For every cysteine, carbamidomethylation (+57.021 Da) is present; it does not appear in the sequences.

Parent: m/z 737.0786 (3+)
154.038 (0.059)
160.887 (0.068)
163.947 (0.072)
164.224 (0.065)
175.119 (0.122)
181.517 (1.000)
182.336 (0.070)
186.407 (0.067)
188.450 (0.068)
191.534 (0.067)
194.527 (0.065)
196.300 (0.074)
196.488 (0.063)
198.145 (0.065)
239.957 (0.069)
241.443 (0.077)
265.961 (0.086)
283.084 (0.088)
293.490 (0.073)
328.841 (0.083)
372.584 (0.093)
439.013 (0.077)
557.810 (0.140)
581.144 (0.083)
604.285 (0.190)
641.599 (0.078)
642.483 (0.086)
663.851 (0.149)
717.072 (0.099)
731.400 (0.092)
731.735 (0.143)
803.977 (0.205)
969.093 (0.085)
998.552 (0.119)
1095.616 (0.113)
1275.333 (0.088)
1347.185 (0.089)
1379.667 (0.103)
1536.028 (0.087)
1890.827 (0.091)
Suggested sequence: GRFQDLLQRPDEKPALVAR [90%]
Formula: C97H161N31O28; Intensity explained: 21%; Cleavages seen: 4 of 18; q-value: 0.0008; Organism: Chlamydomonas reinhardtii; Measured neutral mass: 2208.214 Da; Order not shown by the fragments: G1-D5, L6-R9, P10-D11, E12-A18
Interpreted peaks: y1 = 175.119; b9^2 = 557.810; b5 = 604.285; b11^2 = 663.851; parent-NH3^3 = 731.400; parent-NH3^3+i = 731.735; y10 = 1095.616

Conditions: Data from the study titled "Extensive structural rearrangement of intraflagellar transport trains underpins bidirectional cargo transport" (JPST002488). Origin (species): Chlamydomonas reinhardtii. Sample conditions: strain: CC-4422 (dhc1b-3, mt+); genotype: dhc1b-3 temperature-sensitive dynein-2 heavy chain mutant; material: cilia; treatment: 34 °C for 10 hours, in situ DSSO cross-linking; medium: Tris-acetate-phosphate (TAP); extract: DSSO cross-linked peptides, size exclusion chromatography fraction; fraction: SEC C4. The enzyme used for digestion was trypsin. Which instrument? Orbitrap Eclipse.